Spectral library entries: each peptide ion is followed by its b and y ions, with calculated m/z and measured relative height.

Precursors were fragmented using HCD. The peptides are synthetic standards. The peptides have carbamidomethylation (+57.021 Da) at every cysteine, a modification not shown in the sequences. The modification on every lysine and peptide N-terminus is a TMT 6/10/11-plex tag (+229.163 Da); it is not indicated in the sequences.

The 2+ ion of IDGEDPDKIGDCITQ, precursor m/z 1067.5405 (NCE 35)
147.076,"0.03" y1+
248.124,"0.05" y2+
343.254,"0.25" b1+
458.281,"0.84" b2+
515.303,"0.04" b3+
644.345,"0.12" b4+
664.859,"0.20" b8++
721.401,"0.12" b9++
749.911,"0.05" b10++
759.372,"1.00" b5+
806.371,"0.01" y7+
807.425,"0.58" b11++
887.440,"0.30" b12++
943.982,"0.15" b13++
971.452,"0.29" b7+
994.506,"0.09" b14++
1163.629,"0.23" y8+
1278.656,"0.03" y9+
1328.710,"0.03" b8+
1375.709,"0.46" y10+
1490.736,"0.03" y11+
1676.800,"0.10" y13+
1791.827,"0.03" y14+

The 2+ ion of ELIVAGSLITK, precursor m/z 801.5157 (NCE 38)
359.213,"0.70" b1+
376.276,"0.47" y1+
472.297,"0.98" b2+
477.323,"0.56" y2+
585.381,"1.00" b3+
590.407,"0.27" y3+
684.449,"0.56" b4+
703.492,"0.13" y4+
755.486,"0.29" b5+
790.524,"0.11" y5+
812.508,"0.13" b6+
847.545,"0.41" y6+
899.540,"0.21" b7+
918.582,"0.52" y7+
1012.624,"0.13" b8+
1017.651,"0.36" y8+
1125.708,"0.12" b9+
1130.735,"0.16" y9+
1226.756,"0.04" b10+
1243.819,"0.09" y10+

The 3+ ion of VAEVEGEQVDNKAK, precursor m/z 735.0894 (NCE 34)
329.239,"0.35" b1+
376.276,"0.19" y1+
400.276,"0.16" b2+
402.789,"0.07" y3++
447.313,"0.16" y2+
459.810,"1.00" y4++
517.324,"0.10" y5++
529.318,"0.24" b3+
566.858,"0.07" y6++
628.387,"0.15" b4+
630.887,"0.11" y7++
695.409,"0.03" y8++
723.919,"0.19" y9++
757.429,"0.17" b5+
788.441,"0.10" y10++
804.571,"0.02" y3+
814.451,"0.06" b6+
837.975,"0.08" y11++
878.978,"0.05" b12++
902.496,"0.06" y12++
914.496,"0.04" b13++
918.614,"0.06" y4+
938.015,"0.17" y13++
943.493,"0.08" b7+
1033.641,"0.06" y5+
1071.552,"0.04" b8+
1132.709,"0.02" y6+
1170.620,"0.02" b9+
1285.647,"0.08" b10+

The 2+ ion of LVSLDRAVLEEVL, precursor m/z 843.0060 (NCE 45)
132.102,"0.08" y1+
231.170,"0.18" y2+
343.254,"1.00" b1+
442.323,"0.55" b2+
457.287,"0.31" b6++
492.806,"0.06" b7++
529.355,"0.50" b3+
542.340,"0.10" b8++
598.882,"0.08" b9++
622.348,"0.02" y11++
642.439,"0.29" b4+
663.403,"0.17" b10++
727.924,"0.08" b11++
757.466,"0.50" b5+
913.567,"0.02" b6+
928.546,"0.27" y8+
1043.573,"0.03" y9+
1156.657,"0.02" y10+
1243.689,"0.05" y11+
1325.799,"0.03" b10+
1342.758,"0.08" y12+

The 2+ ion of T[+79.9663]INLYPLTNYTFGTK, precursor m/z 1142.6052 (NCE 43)
376.276,"1.00" y1+
411.184,"0.55" b1+
477.323,"0.44" y2+
524.268,"0.06" b2+
534.345,"0.96" y3+
638.311,"0.32" b3+
681.413,"0.67" y4+
751.395,"0.16" b4+
782.461,"0.47" y5+
914.459,"0.08" b5+
945.524,"0.20" y6+
1059.567,"0.15" y7+
1160.615,"0.12" y8+
1273.699,"0.03" y9+
1370.752,"0.22" y10+
1533.815,"0.04" y11+

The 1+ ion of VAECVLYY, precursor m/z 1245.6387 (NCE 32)
329.239,"0.29" b1+
345.145,"0.01" y2+
400.276,"0.20" b2+
529.318,"0.41" b3+
689.349,"1.00" b4+
788.417,"0.93" b5+
901.501,"0.88" b6+
1064.565,"0.28" b7+

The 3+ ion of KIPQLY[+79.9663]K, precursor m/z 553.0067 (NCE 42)
294.218,"1.00" b1++
350.760,"0.48" b2++
376.276,"0.36" y1+
399.286,"0.05" b3++
463.315,"0.48" b4++
479.254,"0.13" y5++
519.857,"0.13" b5++
587.428,"0.54" b1+
619.305,"0.27" y2+
641.372,"0.04" b6++
700.512,"0.21" b2+
732.389,"0.31" y3+
925.624,"0.06" b4+
957.501,"0.50" y5+
1038.708,"0.02" b5+
1070.585,"0.06" y6+